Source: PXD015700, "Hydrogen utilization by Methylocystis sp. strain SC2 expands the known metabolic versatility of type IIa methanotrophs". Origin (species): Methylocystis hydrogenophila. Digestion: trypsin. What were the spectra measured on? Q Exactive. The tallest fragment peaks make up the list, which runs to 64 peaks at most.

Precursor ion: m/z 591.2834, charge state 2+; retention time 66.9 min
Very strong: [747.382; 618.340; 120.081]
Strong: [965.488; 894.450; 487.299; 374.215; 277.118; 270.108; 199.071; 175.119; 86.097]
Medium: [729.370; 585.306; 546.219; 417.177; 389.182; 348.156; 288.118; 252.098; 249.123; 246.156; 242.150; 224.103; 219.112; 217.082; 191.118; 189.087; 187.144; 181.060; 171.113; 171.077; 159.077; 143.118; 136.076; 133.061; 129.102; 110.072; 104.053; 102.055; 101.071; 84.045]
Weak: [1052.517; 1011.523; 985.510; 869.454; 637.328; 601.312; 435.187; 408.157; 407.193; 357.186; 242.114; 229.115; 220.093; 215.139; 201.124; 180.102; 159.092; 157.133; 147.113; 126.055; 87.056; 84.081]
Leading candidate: ESAFEMLQAR
Assignment confidence: 99%
Other possibilities: none close
Theoretical neutral mass: 1180.5547 Da
Share of listed intensity explained: 81%
Bond coverage: 9 of 9
Observed mass: 1180.552 Da
Stretches of unproven order: none
Annotation: immonium E-H2O (84.05), immonium L/I (86.10), immonium Q (101.07), a1 (102.06), immonium M (104.05), immonium F (120.08), internal SA (159.08), y1 (175.12), a2 (189.09), internal AF-CO (191.12), b2-H2O (199.07), b2 (217.08), internal AF (219.11), internal LQ (242.15), y2 (246.16), internal FE-CO (249.12), b3-H2O (270.11), internal FE (277.12), b3 (288.12), internal AFE (348.16), y3-NH3 (357.19), y3 (374.22), a4 (407.19), internal FEM (408.16), b4-H2O (417.18), b4 (435.19), y4 (487.30), b5-H2O (546.22), y5-NH3 (601.31), y5 (618.34), y6-H2O (729.37), y6 (747.38), y7 (894.45), y8 (965.49), y9 (1052.52)